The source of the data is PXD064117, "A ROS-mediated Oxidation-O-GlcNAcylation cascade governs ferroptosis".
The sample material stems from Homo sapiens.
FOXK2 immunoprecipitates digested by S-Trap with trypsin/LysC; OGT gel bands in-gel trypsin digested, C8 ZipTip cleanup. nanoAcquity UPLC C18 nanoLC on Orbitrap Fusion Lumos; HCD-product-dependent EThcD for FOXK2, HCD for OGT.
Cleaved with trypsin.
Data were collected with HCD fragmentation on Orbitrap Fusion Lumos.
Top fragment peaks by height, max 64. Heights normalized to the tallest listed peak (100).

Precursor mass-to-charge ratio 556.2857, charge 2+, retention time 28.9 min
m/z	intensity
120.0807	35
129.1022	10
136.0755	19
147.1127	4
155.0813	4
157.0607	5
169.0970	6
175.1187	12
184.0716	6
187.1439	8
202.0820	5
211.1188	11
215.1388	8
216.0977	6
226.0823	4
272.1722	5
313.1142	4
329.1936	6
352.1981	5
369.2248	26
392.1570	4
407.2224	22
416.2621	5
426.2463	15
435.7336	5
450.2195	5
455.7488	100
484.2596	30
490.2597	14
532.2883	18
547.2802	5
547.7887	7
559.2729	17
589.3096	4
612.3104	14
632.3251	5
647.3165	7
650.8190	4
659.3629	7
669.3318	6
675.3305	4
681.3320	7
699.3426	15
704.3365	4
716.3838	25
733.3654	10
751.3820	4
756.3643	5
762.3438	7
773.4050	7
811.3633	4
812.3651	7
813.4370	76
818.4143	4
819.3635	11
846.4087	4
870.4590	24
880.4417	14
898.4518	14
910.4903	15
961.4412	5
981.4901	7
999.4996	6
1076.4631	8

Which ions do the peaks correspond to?
y1 +R 175.1187
y4 +AVA 416.2621
y6 +GW 659.3629
y7 +G 716.3838
y8 +P 813.4370
y8²⁺ 407.2224
y9 +P 910.4903
y9²⁺ 455.7488
b3 +GGS 202.0820
y10-H2O²⁺ 490.2597
b3-H2O 184.0716
prec-H2O²⁺ 547.2802

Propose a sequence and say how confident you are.
GGSPPGGWAVAR, 0.99